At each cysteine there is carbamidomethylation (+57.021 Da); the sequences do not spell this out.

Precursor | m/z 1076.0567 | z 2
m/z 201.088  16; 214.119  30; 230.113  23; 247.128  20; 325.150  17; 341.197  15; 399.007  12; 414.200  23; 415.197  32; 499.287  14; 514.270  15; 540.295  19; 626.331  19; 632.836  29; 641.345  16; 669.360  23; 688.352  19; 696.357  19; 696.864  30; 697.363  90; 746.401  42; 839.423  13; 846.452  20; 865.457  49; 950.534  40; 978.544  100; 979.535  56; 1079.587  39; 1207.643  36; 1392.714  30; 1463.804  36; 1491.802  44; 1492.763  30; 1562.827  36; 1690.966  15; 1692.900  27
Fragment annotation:
247.128	y2+ +LD
341.197	b3+ +SPR
626.331	b6+ +PTS
697.363	b7+ +A
865.457	b9+ +PA
978.544	b10+ +I
1079.587	b11+ +T
540.295	b11++
1207.643	b12+ +Q
632.836	b13++ +G
1392.714	b14+ +Q
696.864	b14++
1491.802	b15+ +V
746.401	b15++
1562.827	b16+ +A
846.452	b17++ +E
688.352	b14-NH3++
1463.804	a15+
201.088	internal AE
214.119	internal GGV
230.113	internal TQ
415.197	internal TQGQ
Candidate sequences:
1) SPRPTSAPAITQGQVAEGGVLD (prob. 99%)
Precursor error: +1.0 ppm | Matched intensity: 71% | Backbone bonds with an ion: 13 of 21 | Observed mass: 2150.099 Da | Specificity: one end was not made by the enzyme

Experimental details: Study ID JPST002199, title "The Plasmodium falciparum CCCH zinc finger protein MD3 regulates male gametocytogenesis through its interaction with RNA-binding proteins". Sample details: organism: Plasmodium falciparum. Protein cleavage by trypsin. Frag. method: HCD.